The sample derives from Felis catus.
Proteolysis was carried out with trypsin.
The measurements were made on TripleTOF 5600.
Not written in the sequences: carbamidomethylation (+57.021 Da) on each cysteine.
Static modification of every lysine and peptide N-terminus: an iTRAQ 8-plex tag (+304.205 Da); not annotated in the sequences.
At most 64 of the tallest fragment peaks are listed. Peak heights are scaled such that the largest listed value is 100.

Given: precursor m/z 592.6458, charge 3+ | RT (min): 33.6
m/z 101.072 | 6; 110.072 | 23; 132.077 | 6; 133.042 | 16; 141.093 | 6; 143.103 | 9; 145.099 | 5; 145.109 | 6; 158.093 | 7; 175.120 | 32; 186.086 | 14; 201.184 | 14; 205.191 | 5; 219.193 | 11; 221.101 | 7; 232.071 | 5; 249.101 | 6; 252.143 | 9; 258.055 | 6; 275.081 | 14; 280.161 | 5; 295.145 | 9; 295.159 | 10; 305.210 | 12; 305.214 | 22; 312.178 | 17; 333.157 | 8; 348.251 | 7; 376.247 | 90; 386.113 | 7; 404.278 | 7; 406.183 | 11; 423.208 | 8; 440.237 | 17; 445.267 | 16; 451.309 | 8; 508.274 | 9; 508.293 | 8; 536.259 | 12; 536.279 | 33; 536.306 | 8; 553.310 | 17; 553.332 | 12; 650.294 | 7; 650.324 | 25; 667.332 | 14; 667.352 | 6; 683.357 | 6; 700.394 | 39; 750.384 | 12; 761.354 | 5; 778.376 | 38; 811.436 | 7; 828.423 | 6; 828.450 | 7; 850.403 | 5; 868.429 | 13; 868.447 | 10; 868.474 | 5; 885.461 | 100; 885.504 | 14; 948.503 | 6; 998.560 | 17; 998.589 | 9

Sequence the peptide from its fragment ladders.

The 3+ precursor ion, m/z 592.6458, has neutral mass 1774.916 Da.

y series (read from the C-terminus; start 19.018, water plus a proton):
y1 175.120: +156.102 = R
y2 312.178: +137.058 = H
y3 440.237: +128.059 = Q
y4 553.310: +113.073 = L/I
y5 700.394: +147.084 = F
y6 828.450: +128.056 = Q
y7 885.461: +57.011 = G
y8 998.560: +113.099 = L/I
Delta (MH+ - last y): 777.36 = unidentified residues

The b ions, taken from the N-terminus, build up from a proton (1.007):
b1 376.247: +375.240 = A with the terminal +304.21
b2 536.279: +160.032 = C(+57.02)
b3 650.324: +114.045 = N
b4 778.376: +128.052 = Q

Answer: the peptide is ACNQLGQFLQHR, with calculated mass 1774.920 Da. These steps cannot tell L from I.

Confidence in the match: 0.99
Annotation: 885.461: y7; 376.247: b1; 700.394: y5; 778.376: b4; 536.279: b2; 175.120: y1; 650.324: b3; 110.072: H immonium; 305.214: intact tag; 998.560: y8; 440.237: y3; 553.310: y4; 312.178: y2; 133.042: C(cam) immonium; 275.081: internal CN; 186.086: internal GQ; 750.384: a4; 868.447: y7-NH3; 508.293: a2; 333.157: internal GQF; 423.208: y3-NH3; 158.093: y1-NH3; 811.436: y6-NH3; 828.450: y6; 348.251: a1; 101.072: Q immonium; 948.503: b6; 683.357: y5-NH3; 761.354: b4-NH3